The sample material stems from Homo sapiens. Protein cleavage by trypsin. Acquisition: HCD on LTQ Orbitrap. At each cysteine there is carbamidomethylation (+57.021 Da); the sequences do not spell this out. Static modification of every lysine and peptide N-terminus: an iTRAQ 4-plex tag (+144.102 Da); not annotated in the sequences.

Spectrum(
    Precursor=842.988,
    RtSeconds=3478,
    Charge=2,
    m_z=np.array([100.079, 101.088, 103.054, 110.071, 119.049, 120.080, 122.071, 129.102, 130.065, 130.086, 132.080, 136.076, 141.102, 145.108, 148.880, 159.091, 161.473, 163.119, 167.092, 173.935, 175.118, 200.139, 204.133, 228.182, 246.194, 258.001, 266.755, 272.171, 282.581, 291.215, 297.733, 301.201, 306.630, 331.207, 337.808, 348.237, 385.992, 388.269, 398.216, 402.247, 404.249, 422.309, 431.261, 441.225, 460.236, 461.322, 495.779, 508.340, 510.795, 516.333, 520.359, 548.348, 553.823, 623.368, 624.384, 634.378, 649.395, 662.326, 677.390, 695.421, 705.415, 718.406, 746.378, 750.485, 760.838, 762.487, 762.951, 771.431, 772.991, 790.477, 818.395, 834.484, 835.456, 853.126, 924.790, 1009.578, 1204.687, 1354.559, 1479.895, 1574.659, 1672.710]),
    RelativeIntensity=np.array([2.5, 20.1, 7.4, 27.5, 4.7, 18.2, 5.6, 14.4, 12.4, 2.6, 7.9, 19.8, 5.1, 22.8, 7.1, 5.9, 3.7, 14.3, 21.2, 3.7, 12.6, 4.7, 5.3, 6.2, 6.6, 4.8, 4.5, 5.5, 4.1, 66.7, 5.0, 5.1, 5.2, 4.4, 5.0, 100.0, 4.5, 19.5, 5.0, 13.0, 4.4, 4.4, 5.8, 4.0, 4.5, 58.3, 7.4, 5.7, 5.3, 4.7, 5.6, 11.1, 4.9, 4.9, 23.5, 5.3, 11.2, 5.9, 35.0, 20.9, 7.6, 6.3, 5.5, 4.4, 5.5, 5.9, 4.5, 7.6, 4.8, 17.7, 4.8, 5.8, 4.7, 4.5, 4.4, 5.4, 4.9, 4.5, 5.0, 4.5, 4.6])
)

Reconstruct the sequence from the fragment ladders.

Neutral mass 1683.961 Da (precursor m/z 842.988, 2+).

Stepping through the y ions from the C-terminus, beginning from water plus a proton (19.018):
y1 291.215: +272.197 = K(+144.10)
y2 348.237: +57.022 = G
y3 461.322: +113.085 = L/I
y4 624.384: +163.062 = Y
y5 695.421: +71.037 = A
What remains between the final y ion and the whole peptide (MH+)? 989.55 = a gap of unknown composition

b fragments, read from the N-terminus, starting with one proton (1.007):
b2 548.348: +547.341 = a gap that may be K(+144.10) + M, after taking off the terminal +144.10 (this step gives no order)
b3 677.390: +129.042 = E
b4 790.477: +113.087 = L/I

From b 790.477, y 695.421 and the neutral mass: 200.08 = a gap that may be A + E (this step gives no order)

Together the steps give [gap 547.341]EL[gap 200.08]AYLGK, with each open stretch written as its mass. Mass does not tell L from I, so L stands for either.

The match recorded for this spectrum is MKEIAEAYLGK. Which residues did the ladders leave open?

Gap 547.341 -> (itraq4)-MK(itraq4) (547.340)
Gap 200.08 -> AE (200.080)
Calculated mass 1683.959 Da; observed 1683.961 Da.

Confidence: firm
Peak annotations: y1 = 291.215, y2 = 348.237, y3 = 461.322, y4 = 624.384, y5 = 695.421, y10(2+) = 705.415, b2 = 548.348, b3 = 677.390, b4 = 790.477, b5(2+) = 431.261, b6(2+) = 495.779, y2-NH3 = 331.207, a3 = 649.395, internal KE = 402.247, immonium Y = 136.076, whole tag = 145.108